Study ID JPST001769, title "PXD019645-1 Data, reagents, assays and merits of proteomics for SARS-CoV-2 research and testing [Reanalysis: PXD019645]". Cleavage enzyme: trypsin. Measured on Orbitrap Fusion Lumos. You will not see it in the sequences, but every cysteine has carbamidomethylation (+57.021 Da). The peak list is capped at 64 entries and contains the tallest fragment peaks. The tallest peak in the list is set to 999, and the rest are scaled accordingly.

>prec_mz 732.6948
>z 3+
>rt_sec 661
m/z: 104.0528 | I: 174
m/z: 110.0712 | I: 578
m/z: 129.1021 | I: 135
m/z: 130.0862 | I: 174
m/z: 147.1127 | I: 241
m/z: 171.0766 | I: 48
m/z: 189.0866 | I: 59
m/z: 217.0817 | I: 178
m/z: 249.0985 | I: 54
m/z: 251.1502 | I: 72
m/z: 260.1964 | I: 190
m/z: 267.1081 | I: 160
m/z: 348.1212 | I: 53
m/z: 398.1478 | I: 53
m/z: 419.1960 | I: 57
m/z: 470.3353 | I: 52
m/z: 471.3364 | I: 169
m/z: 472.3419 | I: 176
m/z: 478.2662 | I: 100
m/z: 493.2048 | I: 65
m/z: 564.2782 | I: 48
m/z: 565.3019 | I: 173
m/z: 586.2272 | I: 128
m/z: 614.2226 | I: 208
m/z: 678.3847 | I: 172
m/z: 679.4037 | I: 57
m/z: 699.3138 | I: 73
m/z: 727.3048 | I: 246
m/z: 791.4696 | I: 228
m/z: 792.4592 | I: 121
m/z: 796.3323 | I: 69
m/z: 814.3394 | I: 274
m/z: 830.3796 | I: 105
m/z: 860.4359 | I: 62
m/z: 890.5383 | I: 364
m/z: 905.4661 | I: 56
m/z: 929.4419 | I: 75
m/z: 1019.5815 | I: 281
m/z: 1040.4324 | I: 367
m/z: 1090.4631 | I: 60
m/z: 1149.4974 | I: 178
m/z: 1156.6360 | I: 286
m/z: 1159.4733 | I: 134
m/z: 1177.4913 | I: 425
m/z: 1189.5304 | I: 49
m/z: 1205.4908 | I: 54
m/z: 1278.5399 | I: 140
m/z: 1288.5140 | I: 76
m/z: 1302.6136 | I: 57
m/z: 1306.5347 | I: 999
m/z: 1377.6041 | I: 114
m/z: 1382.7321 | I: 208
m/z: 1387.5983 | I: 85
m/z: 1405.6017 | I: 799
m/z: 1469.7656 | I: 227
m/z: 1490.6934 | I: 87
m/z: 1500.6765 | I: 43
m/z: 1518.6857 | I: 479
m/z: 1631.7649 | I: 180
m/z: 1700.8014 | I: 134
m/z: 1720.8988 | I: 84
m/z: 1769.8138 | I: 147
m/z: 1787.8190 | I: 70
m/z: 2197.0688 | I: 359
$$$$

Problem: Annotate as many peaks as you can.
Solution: 147.1127 y1 +K, 260.1964 y2 +I, 478.2662 y4 +SM, 565.3019 y5 +S, 678.3847 y6 +L, 791.4696 y7 +I, 890.5383 y8 +V, 1019.5815 y9 +E, 1156.6360 y10 +H, 1382.7321 y12 +PE, 1469.7656 y13 +S, 217.0817 b2 +TD, 348.1212 b3 +M, 614.2226 b5 +EH, 727.3048 b6 +L, 814.3394 b7 +S, 1040.4324 b9 +PE, 1177.4913 b10 +H, 1306.5347 b11 +E, 1405.6017 b12 +V, 1518.6857 b13 +I, 1631.7649 b14 +L, 129.1021 y1-H2O, 130.0862 y1-NH3, 796.3323 b7-H2O, 1159.4733 b10-H2O, 1288.5140 b11-H2O, 1387.5983 b12-H2O, 1500.6765 b13-H2O, 1700.8014 b15-H2O, 1787.8190 b16-H2O, 189.0866 a2, 586.2272 a5, 699.3138 a6, 1149.4974 a10, 1278.5399 a11, 1377.6041 a12, 1490.6934 a13, 249.0985 EH-H2O internal, 251.1502 HL internal, 267.1081 EH internal, 398.1478 MEH internal, 419.1960 LSSM internal, 493.2048 PEHE internal, 104.0528 imm M, 110.0712 imm H

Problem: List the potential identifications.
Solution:
  TDMEHLSPEHEVILSSMIK - 99%

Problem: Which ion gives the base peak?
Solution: The signal at m/z 1306.5347 is annotated b11: the first 11 residues (TDMEHLSPEHE), charge 1+.

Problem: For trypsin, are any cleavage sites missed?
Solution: Zero missed sites.

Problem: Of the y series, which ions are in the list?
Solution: y1, y2, y4, y5, y6, y7, y8, y9, y10, y12 and y13.

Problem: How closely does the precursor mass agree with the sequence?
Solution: We calculate m/z 732.6940, so the error is +1.1 ppm.